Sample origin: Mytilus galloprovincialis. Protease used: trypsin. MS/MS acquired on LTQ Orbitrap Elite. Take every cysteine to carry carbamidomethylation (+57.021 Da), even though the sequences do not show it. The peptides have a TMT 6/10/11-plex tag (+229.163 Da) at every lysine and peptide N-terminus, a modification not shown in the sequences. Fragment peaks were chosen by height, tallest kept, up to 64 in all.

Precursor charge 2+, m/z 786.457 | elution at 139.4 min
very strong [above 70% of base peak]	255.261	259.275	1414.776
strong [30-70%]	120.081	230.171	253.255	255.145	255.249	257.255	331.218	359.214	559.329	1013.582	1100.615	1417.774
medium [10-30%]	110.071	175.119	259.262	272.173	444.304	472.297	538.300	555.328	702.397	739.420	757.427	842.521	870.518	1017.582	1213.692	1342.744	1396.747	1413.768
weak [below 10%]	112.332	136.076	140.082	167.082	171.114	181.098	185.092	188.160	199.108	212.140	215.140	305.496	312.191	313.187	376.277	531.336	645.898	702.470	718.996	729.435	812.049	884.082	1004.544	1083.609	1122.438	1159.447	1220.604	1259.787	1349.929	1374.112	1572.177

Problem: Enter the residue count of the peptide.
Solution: It has 12 residues.

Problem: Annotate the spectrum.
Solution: 175.119 y1 +R; 272.173 y2 +P; 555.328 y5 +PSV; 702.397 y6 +F; 1013.582 y9 +PTL; 1100.615 y10 +S; 1213.692 y11 +L; 359.214 b1 +E; 472.297 b2 +L; 559.329 b3 +S; 757.427 b5 +PT; 870.518 b6 +L; 1017.582 b7 +F; 255.145 y2-17; 538.300 y5-17; 739.420 b5-18; 331.218 a1; 444.304 a2; 531.336 a3; 729.435 a5; 842.521 a6; 312.191 int PTL; 120.081 immonium F; 230.171 tag ion

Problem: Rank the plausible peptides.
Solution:
  ELSPTLFPSVPR (0.99)

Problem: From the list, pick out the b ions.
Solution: b1, b2, b3, b5, b6 and b7.

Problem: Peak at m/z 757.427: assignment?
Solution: m/z 757.427 is b5: the first 5 residues (ELSPT), charge 1+.

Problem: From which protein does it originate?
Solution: Long-chain-fatty-acid--CoA ligase (MGAL_10B018154, A0A8B6BMF4), residues 341 to 352.

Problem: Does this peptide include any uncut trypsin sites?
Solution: It has none.